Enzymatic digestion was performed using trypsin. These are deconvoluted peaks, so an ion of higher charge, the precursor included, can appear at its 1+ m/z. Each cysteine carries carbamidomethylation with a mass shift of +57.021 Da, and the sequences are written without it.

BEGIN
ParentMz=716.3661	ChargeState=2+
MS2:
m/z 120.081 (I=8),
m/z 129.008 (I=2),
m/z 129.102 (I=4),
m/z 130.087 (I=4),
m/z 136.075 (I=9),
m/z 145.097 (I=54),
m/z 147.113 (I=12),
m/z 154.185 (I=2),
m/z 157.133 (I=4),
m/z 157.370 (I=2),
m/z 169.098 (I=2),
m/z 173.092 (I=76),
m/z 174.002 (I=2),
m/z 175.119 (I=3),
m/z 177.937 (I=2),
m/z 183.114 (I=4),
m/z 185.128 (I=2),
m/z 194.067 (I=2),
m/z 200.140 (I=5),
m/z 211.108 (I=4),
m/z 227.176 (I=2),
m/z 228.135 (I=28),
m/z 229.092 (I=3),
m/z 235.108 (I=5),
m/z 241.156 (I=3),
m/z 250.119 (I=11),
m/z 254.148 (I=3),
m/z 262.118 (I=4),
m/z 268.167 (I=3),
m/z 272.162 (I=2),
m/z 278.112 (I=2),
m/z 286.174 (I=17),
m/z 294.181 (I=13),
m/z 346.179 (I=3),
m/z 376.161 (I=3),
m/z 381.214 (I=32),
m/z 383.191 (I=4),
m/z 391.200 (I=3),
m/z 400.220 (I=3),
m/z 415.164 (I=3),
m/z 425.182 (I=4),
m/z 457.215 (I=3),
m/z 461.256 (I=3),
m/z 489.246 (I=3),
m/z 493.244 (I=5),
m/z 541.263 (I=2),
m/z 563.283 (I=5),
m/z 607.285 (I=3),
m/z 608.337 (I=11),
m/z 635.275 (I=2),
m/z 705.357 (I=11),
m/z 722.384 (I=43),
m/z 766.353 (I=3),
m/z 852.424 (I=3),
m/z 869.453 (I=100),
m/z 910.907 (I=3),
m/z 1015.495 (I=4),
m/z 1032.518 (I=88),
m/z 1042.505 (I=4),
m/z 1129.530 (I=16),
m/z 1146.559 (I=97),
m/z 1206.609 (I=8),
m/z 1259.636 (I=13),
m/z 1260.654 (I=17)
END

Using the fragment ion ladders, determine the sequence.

From precursor m/z 716.3661 and charge 2+, the neutral mass comes to 1430.718 Da.

y series, read from the C-terminus, beginning at water plus a proton (19.018):
y1 147.113: +128.095 = K
y2 294.181: +147.068 = F
y3 381.214: +87.033 = S
y5 608.337: +227.123 = a gap that fits A + R, or L/I + N, or Q + V (order open)
y6 722.384: +114.047 = N
y7 869.453: +147.069 = F
y8 1032.518: +163.065 = Y
y9 1146.559: +114.041 = N
y10 1259.636: +113.077 = L/I
Intact peptide (MH+) less the final y ion: 172.09 = a gap that fits A + T (order open)

b ladder from the N-terminus, baseline proton = 1.007:
b2 173.092: +172.085 = a gap that fits A + T (order open)
b3 286.174: +113.082 = L/I
b4 400.220: +114.046 = N
b5 563.283: +163.063 = Y

Sequence with mass gaps: [172.085]LNYFN[227.123]SFK. Any L could be I.

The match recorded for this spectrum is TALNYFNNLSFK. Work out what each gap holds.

Gap 172.085 -> TA (172.085)
Gap 227.123 -> NL (227.127)
Total: 1430.719 Da calculated, 1430.718 Da from the precursor.

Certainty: confident, 99%
Peak labels: immonium F = 120.081, y1-H2O = 129.102, y1-NH3 = 130.087, immonium Y = 136.075, a2 = 145.097, y1 = 147.113, internal AL-CO = 157.133, b2 = 173.092, internal AL = 185.128, internal LN-CO = 200.140, internal LN = 228.135, internal NN = 229.092, internal SF = 235.108, internal NY-CO = 250.119, internal FN = 262.118, b3-H2O = 268.167, internal NY = 278.112, b3 = 286.174, y2 = 294.181, internal FNN = 376.161, y3 = 381.214, b4-NH3 = 383.191, internal LNY = 391.200, b4 = 400.220, internal NYF = 425.182, internal FNNL = 489.246, b5 = 563.283, y5 = 608.337, y6-NH3 = 705.357, y6 = 722.384, y7-NH3 = 852.424, y7 = 869.453, y8-NH3 = 1015.495, y8 = 1032.518, y9-NH3 = 1129.530, y9 = 1146.559, y10 = 1259.636